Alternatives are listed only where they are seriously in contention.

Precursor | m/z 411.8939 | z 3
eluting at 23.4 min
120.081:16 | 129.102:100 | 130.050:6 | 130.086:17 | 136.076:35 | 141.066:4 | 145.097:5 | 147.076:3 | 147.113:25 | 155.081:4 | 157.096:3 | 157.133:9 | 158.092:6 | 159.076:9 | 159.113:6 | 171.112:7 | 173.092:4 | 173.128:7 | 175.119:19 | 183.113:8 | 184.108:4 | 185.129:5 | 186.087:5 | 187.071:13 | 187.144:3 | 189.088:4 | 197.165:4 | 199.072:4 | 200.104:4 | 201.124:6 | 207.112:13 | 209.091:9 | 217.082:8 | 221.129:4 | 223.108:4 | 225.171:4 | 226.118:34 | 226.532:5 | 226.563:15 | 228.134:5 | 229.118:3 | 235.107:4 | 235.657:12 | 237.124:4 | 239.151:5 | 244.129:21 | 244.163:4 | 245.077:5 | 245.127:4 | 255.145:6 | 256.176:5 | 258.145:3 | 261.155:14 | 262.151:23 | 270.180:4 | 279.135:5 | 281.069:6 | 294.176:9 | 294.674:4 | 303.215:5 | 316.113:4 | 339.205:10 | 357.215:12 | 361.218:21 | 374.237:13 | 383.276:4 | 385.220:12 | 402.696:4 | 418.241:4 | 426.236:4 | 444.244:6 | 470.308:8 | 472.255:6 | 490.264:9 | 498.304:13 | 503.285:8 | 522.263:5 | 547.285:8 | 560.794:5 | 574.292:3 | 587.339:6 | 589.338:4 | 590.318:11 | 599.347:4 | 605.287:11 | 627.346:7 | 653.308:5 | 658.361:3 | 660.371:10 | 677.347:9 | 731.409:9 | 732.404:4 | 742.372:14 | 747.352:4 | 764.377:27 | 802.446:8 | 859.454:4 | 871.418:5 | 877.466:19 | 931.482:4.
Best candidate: IDKLSSSELNK, very strong, 99%
Modified residues: none; Chemical formula: C52H92N14O20; Theoretical neutral mass: 1232.6612 Da; Precursor error: -1.1 ppm; Matched intensity: 35%; Protein: Probable GTP-binding protein EngB (engB, H9UA13); Neutral mass: 1232.660 Da; Residues whose order the peaks leave open: none
Matched peaks: 147.113 (y_1), 261.155 (y_2), 374.237 (y_3), 503.285 (y_4), 590.318 (y_5), 677.347 (y_6), 764.377 (y_7), 877.466 (y_8), 560.794 (y_10^2+), 229.118 (b_2), 357.215 (b_3), 129.102 (y_1-H2O), 130.086 (y_1-NH3), 244.129 (y_2-NH3), 747.352 (y_7-NH3), 859.454 (y_8-H2O), 339.205 (b_3-H2O), 627.346 (b_6-NH3), 201.124 (a_2), 444.244 (int DKLS)
Probably mixed in: IGEEAALEDRK/3 at m/z 410.88, with 171.112 (b_2), 303.215 (y_2), 418.241 (y_3), 547.285 (y_4), 660.371 (y_5), 731.409 (y_6), 802.446 (y_7), 931.482 (y_8)

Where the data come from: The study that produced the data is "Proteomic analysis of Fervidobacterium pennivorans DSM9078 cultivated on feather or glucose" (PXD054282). Sample origin: Fervidobacterium pennivorans DSM 9078. The sample: strain: DSM 9078; genome: CP003260. Proteolysis was carried out with trypsin. Recorded on Orbitrap Exploris 480.